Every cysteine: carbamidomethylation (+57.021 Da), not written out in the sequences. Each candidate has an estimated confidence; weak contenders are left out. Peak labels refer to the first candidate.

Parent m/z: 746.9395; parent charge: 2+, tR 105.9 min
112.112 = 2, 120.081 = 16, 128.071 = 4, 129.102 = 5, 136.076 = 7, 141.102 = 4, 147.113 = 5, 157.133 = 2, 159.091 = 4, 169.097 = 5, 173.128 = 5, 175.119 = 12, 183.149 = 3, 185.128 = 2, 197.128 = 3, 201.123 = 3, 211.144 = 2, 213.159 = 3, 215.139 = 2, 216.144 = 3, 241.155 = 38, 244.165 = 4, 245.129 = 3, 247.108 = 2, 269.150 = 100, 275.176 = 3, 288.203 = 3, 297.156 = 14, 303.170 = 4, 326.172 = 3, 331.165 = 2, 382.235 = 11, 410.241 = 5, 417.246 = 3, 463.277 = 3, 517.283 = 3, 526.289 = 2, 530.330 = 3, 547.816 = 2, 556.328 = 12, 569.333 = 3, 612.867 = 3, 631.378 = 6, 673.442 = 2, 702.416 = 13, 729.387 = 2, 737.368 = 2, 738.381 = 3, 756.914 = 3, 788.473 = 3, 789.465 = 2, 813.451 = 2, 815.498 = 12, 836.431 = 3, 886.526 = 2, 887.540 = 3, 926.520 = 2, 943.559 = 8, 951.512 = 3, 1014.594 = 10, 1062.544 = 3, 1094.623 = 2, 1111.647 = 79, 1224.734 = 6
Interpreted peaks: y1 175.119; y3 417.246; y4 530.330; y5 631.378; y6 702.416; y7 815.498; y8 943.559; y9 1014.594; y10 1111.647; y10++ 556.328; y11 1224.734; y11++ 612.867; b2 269.150; b3 382.235; y8-H2O++ 463.277; y10-NH3 1094.623; y10-NH3++ 547.816; a1 112.112; a2 241.155; int. PA-CO 141.102; int. LA-CO 157.133; int. PA 169.097; int. IP-CO 183.149; int. LA 185.128; int. TL-H2O 197.128; int. IP 211.144; int. TL 215.139; int. PAQ 297.156; int. IPAQ 410.241
Assignment: (+26)-LEIPAQLATLLER
ID confidence: strong
Explained intensity: 75%

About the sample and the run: In terms of species, the sample is from Mus musculus. Sample details: strain: C57BL/6; material: jejunum enterocytes. The sample was digested using trypsin. These are HCD spectra.